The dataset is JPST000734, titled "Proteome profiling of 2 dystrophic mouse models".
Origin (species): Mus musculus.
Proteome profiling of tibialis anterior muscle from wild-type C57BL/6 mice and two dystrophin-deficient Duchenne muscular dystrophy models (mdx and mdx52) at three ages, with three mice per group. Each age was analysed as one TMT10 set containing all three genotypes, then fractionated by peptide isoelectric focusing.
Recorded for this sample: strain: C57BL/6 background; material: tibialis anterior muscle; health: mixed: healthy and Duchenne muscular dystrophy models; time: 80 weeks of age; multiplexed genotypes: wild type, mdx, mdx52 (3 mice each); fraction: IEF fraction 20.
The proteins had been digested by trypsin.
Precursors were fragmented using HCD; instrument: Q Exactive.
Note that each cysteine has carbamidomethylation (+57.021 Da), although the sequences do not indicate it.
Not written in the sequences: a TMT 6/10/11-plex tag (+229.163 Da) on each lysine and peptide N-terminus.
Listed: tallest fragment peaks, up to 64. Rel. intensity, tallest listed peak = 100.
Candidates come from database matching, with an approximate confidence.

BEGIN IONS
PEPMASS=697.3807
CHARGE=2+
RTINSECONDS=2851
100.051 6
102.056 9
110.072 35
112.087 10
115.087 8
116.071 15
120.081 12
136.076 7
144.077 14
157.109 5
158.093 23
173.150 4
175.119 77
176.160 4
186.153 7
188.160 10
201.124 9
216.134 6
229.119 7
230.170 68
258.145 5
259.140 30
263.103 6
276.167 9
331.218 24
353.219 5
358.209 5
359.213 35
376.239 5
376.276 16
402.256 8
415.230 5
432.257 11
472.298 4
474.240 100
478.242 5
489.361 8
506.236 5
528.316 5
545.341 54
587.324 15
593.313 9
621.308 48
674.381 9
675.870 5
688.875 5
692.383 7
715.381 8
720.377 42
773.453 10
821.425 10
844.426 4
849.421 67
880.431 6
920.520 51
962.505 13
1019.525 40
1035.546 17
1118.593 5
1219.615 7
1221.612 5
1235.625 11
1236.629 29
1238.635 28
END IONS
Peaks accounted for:
  474.240 b2
  175.119 y1
  230.170 intact tag
  849.421 b5
  545.341 y5
  920.520 y8
  621.308 b3
  720.377 b4
  1019.525 b7
  359.213 b1
  259.140 y2-NH3
  331.218 a1
  158.093 y1-NH3
  1035.546 y9
  962.505 b6
  120.081 imm F
  432.257 y4
  112.087 imm R-NH3
  821.425 a5
  773.453 y7
  674.381 y6
  102.056 imm E
  276.167 y2
  201.124 internal VT
  593.313 a3
  692.383 a4
  229.119 internal VE
  263.103 internal DF
  1118.593 b8
  358.209 y3-NH3
  415.230 y4-NH3
  258.145 internal GVT
  528.316 y5-NH3
  157.109 y1-H2O
Proposed sequence: EDFVELGVTR
Estimated confidence: high
Close rivals: none
Modifications: only the fixed ones; Mass error: +1.2 ppm; Share of listed intensity explained: 74%; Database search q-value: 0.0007; Protein match: SH3 and multiple ankyrin repeat domains protein 3 (Shank3, Q4ACU6); Location: 1704-1713